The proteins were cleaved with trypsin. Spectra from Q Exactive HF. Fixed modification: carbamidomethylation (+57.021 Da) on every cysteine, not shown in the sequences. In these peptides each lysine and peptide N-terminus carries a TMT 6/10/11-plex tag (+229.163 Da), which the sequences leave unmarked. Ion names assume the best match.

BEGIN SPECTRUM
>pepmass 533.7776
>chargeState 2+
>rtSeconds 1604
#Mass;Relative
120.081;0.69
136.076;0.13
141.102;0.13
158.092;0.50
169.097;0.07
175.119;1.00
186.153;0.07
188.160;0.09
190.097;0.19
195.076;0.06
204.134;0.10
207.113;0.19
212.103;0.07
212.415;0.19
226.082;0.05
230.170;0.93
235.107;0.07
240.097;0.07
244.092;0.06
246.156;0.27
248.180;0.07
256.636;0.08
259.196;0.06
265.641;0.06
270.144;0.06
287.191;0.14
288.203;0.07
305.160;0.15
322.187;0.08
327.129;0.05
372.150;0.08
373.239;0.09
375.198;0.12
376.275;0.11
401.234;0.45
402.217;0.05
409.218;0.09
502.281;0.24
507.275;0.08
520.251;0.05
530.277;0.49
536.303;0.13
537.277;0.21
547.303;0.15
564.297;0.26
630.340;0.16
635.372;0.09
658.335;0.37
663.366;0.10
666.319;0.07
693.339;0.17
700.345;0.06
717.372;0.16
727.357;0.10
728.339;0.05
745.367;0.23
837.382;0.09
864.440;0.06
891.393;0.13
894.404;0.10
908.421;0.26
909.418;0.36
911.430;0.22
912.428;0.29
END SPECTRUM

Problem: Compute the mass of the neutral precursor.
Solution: 1065.541 Da, found by subtracting 1.00728 from the m/z and multiplying the difference by 2.

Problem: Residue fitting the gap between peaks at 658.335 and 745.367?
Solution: They sit 87.032 apart, and that matches serine (S) (residue mass 87.032).

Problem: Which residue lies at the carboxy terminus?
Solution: Arginine (R)

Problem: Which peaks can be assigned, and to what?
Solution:
y1: 175.119
y2: 322.187
y3: 409.218
y4: 537.277
y5: 666.319
b1: 287.191
b2: 401.234
b3: 530.277
b4: 658.335
b5: 745.367
y1-NH3: 158.092
y2-NH3: 305.160
y4-NH3: 520.251
b5-H2O: 727.357
b5-NH3: 728.339
a1: 259.196
a2: 373.239
a3: 502.281
a4: 630.340
a5: 717.372
internal SF-CO: 207.113
internal NE-H2O: 226.082
internal SF: 235.107
internal NE: 244.092
internal NEQ: 372.150
F immonium: 120.081
tag ion: 230.170

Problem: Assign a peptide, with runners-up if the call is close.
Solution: GNEQSFR 99%

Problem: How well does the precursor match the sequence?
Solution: The calculated m/z equals 533.7776; accordingly, the error equals 0.0 ppm.

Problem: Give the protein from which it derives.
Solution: H-2 class I histocompatibility antigen, alpha chain (H2-D1, P01895), residues 26 to 32; the same sequence is also encoded elsewhere (other genes: 5).